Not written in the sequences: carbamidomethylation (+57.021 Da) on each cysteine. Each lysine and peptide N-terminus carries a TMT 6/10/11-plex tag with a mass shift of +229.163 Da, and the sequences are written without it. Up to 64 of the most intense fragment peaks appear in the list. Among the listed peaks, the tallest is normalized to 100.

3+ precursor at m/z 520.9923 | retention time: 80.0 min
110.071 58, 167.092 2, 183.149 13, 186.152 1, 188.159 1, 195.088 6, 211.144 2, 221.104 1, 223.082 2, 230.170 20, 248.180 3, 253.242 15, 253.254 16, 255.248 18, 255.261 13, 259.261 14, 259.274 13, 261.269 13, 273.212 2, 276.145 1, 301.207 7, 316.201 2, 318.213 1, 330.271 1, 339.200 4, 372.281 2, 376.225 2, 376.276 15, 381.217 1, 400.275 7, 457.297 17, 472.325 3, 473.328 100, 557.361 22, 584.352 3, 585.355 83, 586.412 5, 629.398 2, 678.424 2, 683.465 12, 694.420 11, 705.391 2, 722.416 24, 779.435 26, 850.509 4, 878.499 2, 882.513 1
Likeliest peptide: AVGQHGVPIPK
Confidence in the match: 99%
Precursor error: -0.2 ppm; Intensity explained: 77%; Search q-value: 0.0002; Source protein: Acyl-CoA dehydrogenase family member 10 (MGAL_10B017474, A0A8B6GBP5); Position in protein: 332-342; Protein's organism: Mytilus galloprovincialis
Peak annotations:
110.071 imm. H
167.092 int(HG-CO)
183.149 int(PI-CO)
195.088 int(HG)
211.144 int(PI)
230.170 tag ion
273.212 a1
301.207 b1
372.281 a2
376.276 y1
381.217 b6-H2O++
400.275 b2
457.297 b3
473.328 y2
557.361 a4
585.355 b4
586.412 y3
683.465 y4
694.420 a5
705.391 b5-NH3
722.416 b5
779.435 b6
850.509 a7
878.499 b7

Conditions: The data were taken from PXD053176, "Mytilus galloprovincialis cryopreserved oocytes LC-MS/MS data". Origin (species): Mytilus galloprovincialis. Recorded for this sample: material: oocytes; multiplexed conditions: seawater control, DMSO 1.5 M, ethylene glycol 1.5 M, each cryoprotectant with flash freezing or monitored slow freezing; fraction: 6. enzyme=trypsin. Acquisition was done on LTQ Orbitrap Elite.